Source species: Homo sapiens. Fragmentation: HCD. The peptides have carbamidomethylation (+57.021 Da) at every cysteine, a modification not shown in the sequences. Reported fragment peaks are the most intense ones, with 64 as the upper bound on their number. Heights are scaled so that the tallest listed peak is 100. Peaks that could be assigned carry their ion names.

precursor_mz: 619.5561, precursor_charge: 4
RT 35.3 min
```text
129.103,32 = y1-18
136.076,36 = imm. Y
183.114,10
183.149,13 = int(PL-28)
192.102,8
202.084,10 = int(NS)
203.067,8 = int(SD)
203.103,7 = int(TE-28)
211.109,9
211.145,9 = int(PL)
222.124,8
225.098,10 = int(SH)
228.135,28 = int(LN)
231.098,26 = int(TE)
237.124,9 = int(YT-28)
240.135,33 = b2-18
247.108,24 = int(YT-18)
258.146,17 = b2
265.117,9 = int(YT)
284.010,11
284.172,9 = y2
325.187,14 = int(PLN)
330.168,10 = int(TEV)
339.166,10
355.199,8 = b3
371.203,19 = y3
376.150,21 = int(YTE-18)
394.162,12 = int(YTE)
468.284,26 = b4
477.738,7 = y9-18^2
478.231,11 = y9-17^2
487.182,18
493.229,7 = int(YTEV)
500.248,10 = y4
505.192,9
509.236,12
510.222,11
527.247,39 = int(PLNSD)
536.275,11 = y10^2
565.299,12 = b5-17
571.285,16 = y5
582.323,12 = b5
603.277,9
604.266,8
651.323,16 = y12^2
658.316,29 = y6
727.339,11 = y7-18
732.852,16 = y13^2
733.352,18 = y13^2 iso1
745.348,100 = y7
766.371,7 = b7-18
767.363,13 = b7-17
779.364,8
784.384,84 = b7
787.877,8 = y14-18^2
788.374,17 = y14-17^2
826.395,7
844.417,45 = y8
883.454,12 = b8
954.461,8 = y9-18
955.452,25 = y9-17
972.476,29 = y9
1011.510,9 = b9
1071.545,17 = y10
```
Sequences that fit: {"KEPLNSDVQYTEVQVSSAESHK": "99%"}
Modifications: none
Formula: C105H167N29O40
Calculated monoisotopic mass: 2474.1925 Da
Explained intensity: 88%
Taxon: Homo sapiens
Measured neutral mass: 2474.195 Da
Residues the ladder does not order: K1-E2, S6-D7, T11-E12, H21-K22